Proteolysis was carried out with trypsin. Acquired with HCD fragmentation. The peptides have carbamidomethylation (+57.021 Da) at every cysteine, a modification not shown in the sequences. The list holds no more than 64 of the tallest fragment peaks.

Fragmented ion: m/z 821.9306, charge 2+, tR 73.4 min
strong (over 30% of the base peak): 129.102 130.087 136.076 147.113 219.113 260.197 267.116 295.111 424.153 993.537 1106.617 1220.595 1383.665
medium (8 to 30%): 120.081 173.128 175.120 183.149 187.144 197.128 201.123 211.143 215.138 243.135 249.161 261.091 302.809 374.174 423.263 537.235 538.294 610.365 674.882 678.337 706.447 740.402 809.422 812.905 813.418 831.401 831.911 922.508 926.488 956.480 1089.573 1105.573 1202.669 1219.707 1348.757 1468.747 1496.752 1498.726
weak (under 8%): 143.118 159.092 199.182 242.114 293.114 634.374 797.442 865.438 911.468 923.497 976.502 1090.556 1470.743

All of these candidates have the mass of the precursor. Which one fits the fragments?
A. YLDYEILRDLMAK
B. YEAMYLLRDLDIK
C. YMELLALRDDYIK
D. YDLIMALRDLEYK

Option C: YMELLALRDDYIK. b and y ions matched to peaks: 3 for A, 6 for B, 20 for C and 3 for D.

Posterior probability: 99%
Explained peaks: {"Imm-Y": 136.076, "a2": 267.116, "y1": 147.113, "b3": 424.153, "b10": 1220.595, "y1-H2O": 129.102, "y1-NH3": 130.087, "y9": 1106.617, "y8": 993.537, "b2": 295.111, "b11": 1383.665, "y2": 260.197, "y11": 1348.757, "b12": 1496.752, "y10": 1219.707, "a12": 1468.747, "b4": 537.235, "y3": 423.263, "y12^2": 740.402, "y7": 922.508, "y11^2": 674.882, "internal ME": 261.091, "y4": 538.294, "internal EL-CO": 215.138, "b9": 1105.573, "y10-NH3": 1202.669, "y6": 809.422, "precursor-NH3^2": 813.418, "y9-NH3": 1089.573, "internal MEL": 374.174, "y10^2": 610.365, "internal EL": 243.135, "y8-NH3": 976.502}